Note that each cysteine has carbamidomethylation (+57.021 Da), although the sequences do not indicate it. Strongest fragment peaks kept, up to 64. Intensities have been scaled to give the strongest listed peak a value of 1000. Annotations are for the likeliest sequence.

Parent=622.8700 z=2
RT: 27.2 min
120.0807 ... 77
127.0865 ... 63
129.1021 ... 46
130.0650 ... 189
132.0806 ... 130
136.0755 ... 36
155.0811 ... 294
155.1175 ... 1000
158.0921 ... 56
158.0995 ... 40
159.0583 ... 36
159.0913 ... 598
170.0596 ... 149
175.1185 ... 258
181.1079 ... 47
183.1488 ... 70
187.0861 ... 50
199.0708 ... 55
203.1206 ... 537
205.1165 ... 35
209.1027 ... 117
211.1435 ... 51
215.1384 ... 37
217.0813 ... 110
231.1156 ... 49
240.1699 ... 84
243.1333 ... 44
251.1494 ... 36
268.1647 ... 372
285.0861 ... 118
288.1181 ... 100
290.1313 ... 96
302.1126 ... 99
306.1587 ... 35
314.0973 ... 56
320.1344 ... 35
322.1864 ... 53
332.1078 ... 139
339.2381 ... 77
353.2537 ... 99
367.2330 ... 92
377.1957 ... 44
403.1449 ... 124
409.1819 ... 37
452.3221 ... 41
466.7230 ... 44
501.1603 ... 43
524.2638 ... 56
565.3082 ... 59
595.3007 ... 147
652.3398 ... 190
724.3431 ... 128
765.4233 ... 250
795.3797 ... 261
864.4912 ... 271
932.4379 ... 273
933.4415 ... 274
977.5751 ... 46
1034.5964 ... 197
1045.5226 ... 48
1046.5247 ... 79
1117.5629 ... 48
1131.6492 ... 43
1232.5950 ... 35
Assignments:
136.0755 Imm-Y
158.0921 y1-NH3
175.1185 y1
183.1488 a2
211.1435 b2
240.1699 a3
268.1647 b3
367.2330 internal-PGIV
565.3082 y4
652.3398 y5
765.4233 y6
864.4912 y7
977.5751 y8
1034.5964 y9
1131.6492 y10
Match: LPGIVLSYINR (very strong, 99%)
Elemental formula: C58H97N15O15
Calculated monoisotopic mass: 1243.7289 Da
Error: -2.7 ppm
Matched intensity: 25%
Backbone bonds with an ion: 8 of 10
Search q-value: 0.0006
Neutral mass: 1243.725 Da
Looks chimeric with: VMWDTDAIHAEAFAMR, charge 3, m/z 621.95; its peaks: b2 231.1156, y2 306.1587, y3 377.1957, y4 524.2638, y5 595.3007, y6 724.3431, y7 795.3797, y8 932.4379, y9 1045.5226

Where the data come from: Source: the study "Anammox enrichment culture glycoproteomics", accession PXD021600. Species in the dataset: Candidatus Kuenenia stuttgartensis and Candidatus Brocadia sapporoensis. The study characterises the surface-layer protein glycosylation of anammox bacteria, mainly Ca. Kuenenia stuttgartiensis, using a new untargeted glycoproteomics approach that bins glycan masses from high-resolution shotgun proteomics data. Enrichment culture biomass and a gel-isolated putative surface-layer protein of Ca. Brocadia sapporoensis were analysed. Conditions of this sample: material: enrichment culture biomass. Enzyme used for proteolysis: trypsin. The spectra come from Q Exactive, and fragmentation was by HCD.